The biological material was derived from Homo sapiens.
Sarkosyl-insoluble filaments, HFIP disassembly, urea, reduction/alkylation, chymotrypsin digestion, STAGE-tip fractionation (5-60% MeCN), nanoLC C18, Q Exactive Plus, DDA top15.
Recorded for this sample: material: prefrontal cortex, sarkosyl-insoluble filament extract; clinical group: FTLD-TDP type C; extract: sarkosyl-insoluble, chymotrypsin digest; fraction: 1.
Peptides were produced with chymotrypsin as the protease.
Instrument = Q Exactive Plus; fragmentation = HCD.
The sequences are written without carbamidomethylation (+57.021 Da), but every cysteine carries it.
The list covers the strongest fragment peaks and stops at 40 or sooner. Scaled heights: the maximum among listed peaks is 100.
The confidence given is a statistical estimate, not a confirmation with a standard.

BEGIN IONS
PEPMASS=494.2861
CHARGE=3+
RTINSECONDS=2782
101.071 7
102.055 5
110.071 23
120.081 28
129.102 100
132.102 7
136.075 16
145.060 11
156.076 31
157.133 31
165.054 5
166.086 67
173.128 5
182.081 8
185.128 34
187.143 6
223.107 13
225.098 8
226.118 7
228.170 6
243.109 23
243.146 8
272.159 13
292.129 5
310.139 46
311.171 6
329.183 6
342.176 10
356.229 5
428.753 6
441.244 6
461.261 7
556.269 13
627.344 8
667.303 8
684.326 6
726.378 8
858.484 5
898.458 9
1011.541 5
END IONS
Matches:
#1 VKNKITLQDVVSH	very high, 99%
Modifications: none; Precursor error: -3.0 ppm; Intensity explained: 28%; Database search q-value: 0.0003; Taxon: Homo sapiens; Order not fixed by the main ion series: N3-K4, T6-L7
What each peak is: 101.071 [Q immonium]; 110.071 [H immonium]; 156.076 [y1]; 225.098 [y2-H2O]; 228.170 [b2]; 243.109 [y2]; 342.176 [y3]; 356.229 [int(NKI)]; 441.244 [y4]; 461.261 [y12^3]; 556.269 [y5]; 627.344 [y11^2]; 667.303 [y6-NH3]; 684.326 [y6]; 898.458 [y8]; 1011.541 [y9]